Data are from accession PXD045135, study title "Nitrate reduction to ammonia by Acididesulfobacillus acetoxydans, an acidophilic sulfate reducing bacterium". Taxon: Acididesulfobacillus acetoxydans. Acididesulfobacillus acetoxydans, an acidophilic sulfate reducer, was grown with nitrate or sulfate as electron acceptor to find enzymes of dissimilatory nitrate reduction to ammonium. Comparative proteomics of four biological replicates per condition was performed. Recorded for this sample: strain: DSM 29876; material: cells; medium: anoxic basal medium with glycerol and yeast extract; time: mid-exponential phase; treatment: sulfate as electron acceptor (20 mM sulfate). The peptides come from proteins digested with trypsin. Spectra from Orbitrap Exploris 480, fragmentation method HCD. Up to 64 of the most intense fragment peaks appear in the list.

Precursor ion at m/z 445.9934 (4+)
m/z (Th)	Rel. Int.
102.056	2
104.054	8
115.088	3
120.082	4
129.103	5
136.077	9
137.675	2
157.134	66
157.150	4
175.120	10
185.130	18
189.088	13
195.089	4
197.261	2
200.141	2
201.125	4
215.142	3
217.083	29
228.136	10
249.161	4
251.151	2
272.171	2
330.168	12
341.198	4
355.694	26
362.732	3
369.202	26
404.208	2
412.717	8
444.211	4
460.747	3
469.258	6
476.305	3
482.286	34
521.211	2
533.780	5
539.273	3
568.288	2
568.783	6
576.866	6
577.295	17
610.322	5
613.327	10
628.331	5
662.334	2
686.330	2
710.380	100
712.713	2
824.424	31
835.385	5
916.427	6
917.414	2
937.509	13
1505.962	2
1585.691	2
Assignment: TVKEKEETVKYAAER (0.90)
PTMs: none | Chemical formula: C77H129N21O27 | Monoisotopic mass: 1779.9367 Da | Precursor error: +4.4 ppm | Explained intensity: 14% | Cleavages seen: 5 of 14 | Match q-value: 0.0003 | Species: Acididesulfobacillus acetoxydans
Interpreted peaks:
- immonium E, 102.056
- immonium Y, 136.077
- y1, 175.120
- b2, 201.125
- y6(2+), 369.202
- y8-NH3(2+), 460.747
- y8(2+), 469.258
- y9(2+), 533.780
- y8, 937.509